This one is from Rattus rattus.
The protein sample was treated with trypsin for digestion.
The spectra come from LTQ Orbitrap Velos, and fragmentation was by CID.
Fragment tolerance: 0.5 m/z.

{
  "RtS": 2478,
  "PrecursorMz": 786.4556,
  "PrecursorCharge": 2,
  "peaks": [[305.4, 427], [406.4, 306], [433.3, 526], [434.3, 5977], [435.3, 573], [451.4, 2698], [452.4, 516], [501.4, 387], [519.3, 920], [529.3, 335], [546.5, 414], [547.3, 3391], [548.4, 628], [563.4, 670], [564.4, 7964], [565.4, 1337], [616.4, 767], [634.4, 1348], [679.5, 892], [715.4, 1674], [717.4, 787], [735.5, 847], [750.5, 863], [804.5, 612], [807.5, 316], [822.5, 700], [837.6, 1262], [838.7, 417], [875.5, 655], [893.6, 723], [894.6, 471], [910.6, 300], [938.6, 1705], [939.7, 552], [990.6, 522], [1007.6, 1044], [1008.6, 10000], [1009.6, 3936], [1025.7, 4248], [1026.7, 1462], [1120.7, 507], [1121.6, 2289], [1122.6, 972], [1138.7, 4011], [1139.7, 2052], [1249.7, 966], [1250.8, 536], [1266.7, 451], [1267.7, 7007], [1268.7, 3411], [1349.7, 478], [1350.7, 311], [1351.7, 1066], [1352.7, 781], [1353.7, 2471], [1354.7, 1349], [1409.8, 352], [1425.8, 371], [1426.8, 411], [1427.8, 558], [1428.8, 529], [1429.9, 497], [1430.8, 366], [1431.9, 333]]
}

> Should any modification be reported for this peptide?
Yes, it carries an iTRAQ 8-plex tag on the N-terminus and an iTRAQ 8-plex tag on K9.

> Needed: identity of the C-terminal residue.
Lysine, i.e. K.

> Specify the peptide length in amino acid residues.
Its length is 9 residues.

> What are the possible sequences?
[iTRAQ8plex]-EISTSADIK[iTRAQ8plex]
ID confidence: 0.99

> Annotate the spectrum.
{"451.4": "y1", "564.4": "y2", "679.5": "y3", "750.5": "y4", "837.6": "y5", "938.6": "y6", "1025.7": "y7", "1138.7": "y8", "434.3": "b1", "547.3": "b2", "634.4": "b3", "735.5": "b4", "822.5": "b5", "893.6": "b6", "1008.6": "b7", "1121.6": "b8", "433.3": "y1-H2O", "1007.6": "y7-H2O", "1120.7": "y8-H2O", "529.3": "b2-H2O", "616.4": "b3-H2O", "717.4": "b4-H2O", "804.5": "b5-H2O", "875.5": "b6-H2O", "990.6": "b7-H2O", "406.4": "a1", "519.3": "a2", "435.3": "b1 isotope", "452.4": "y1 isotope", "548.4": "b2 isotope", "565.4": "y2 isotope", "838.7": "y5 isotope", "894.6": "b6 isotope", "939.7": "y6 isotope", "1009.6": "b7 isotope", "1026.7": "y7 isotope", "1122.6": "b8 isotope", "1139.7": "y8 isotope"}

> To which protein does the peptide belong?
E3 ubiquitin-protein ligase RAD18 (Rad18, A0JPN0, Rattus norvegicus), residues 162 to 170 (shared; other genes: 1).